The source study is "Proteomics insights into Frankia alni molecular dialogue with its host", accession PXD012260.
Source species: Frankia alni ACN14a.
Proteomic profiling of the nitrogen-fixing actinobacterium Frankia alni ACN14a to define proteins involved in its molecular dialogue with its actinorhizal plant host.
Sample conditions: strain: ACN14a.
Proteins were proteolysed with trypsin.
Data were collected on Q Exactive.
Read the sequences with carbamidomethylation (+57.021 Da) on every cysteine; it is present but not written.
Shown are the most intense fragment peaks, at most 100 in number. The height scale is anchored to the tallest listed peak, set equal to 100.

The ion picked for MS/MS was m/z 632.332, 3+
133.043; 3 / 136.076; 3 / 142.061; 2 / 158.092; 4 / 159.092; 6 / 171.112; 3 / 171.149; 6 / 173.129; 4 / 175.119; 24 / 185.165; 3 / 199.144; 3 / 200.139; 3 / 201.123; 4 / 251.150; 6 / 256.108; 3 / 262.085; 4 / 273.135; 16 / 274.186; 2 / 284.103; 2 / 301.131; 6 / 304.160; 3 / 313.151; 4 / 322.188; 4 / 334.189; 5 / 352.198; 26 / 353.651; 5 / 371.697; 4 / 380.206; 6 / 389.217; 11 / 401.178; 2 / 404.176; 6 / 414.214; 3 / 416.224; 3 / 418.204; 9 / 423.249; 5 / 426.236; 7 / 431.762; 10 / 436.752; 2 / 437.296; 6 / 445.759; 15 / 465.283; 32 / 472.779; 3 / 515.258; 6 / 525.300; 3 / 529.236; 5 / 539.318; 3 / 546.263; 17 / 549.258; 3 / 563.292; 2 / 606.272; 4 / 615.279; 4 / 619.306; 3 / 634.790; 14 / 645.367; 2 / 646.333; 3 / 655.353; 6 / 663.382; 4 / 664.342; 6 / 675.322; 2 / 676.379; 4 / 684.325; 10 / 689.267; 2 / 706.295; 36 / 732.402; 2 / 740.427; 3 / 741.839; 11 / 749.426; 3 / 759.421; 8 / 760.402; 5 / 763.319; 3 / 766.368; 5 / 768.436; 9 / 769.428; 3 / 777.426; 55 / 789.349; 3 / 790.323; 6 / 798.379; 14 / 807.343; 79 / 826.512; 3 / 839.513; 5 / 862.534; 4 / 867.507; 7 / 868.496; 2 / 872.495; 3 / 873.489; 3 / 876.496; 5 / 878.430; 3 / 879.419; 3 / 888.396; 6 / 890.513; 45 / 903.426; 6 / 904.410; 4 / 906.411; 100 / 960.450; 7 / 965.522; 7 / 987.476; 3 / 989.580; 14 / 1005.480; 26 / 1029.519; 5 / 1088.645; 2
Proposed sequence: ITHLPTNIVVTCQNER
Reliability: 99%
Elemental formula: C80H135N25O26S | Bond coverage: 12 of 15 | Protein match: Peptide chain release factor 2 (prfB, Q0RR11) | Protein positions: 260-275
Annotated peaks: imm C(cam) at 133.043, y1-NH3 at 158.092, VV-CO internal at 171.149, VT-CO internal at 173.129, y1 at 175.119, VV internal at 199.144, VT internal at 201.123, HL internal at 251.150, TC internal at 262.085, y2 at 304.160, PTN internal at 313.151, b3-H2O at 334.189, b3 at 352.198, y5 2+ at 353.651, b7 2+ at 389.217, y3-NH3 at 401.178, y6 2+ at 404.176, y3 at 418.204, LPTN internal at 426.236, b8-H2O 2+ at 436.752, b8 2+ at 445.759, b4 at 465.283, PTNIV internal at 525.300, y4-NH3 at 529.236, y4 at 546.263, b6-H2O at 645.367, b6 at 663.382, y5-NH3 at 689.267, y5 at 706.295, a7 at 749.426, b7-H2O at 759.421, b7-NH3 at 760.402, b7 at 777.426, y6-NH3 at 790.323, y6 at 807.343, b8-H2O at 872.495, b8-NH3 at 873.489, y7-H2O at 888.396, b8 at 890.513, y7 at 906.411, y8-H2O at 987.476, b9 at 989.580, y8 at 1005.480, b10 at 1088.645